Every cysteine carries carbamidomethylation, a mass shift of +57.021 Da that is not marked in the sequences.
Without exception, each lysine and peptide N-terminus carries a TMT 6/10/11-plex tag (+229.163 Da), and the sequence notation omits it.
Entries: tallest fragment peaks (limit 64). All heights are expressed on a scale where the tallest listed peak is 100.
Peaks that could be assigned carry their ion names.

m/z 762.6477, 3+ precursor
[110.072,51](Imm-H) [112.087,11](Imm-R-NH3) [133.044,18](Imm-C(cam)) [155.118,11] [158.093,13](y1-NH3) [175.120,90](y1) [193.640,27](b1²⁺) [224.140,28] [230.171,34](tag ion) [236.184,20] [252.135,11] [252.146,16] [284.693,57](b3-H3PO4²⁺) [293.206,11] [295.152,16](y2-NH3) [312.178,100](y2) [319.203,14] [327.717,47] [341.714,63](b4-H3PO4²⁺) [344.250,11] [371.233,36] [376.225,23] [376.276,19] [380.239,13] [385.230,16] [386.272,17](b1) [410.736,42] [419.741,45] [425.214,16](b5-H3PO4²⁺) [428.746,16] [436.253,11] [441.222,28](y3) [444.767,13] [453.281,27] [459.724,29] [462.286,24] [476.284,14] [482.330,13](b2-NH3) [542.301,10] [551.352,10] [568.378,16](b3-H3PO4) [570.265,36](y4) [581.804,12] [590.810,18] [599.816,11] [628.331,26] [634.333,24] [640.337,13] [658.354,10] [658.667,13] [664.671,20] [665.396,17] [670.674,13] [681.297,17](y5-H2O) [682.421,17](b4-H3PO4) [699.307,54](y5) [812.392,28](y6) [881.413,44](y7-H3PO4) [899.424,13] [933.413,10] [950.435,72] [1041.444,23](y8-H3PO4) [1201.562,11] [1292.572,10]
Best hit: RLS[+79.9663]NS[+79.9663]SLCS[+79.9663]IEEEHR [leaning, 65%]; alternatively RLS[+79.9663]NSS[+79.9663]LCS[+79.9663]IEEEHR [doubtful, 30%]; alternatively RLS[+79.9663]NS[+79.9663]S[+79.9663]LCSIEEEHR [doubtful, 5%]
Localization is not certain.
Protein match: Ral GTPase-activating protein subunit alpha-2 (Ralgapa2, A3KGS3)
Position in protein: 371-385
Measured neutral mass: 2284.921 Da

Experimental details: Taxon: Mus musculus. The sample: strain: C57BL/6J; material: pancreatic islets.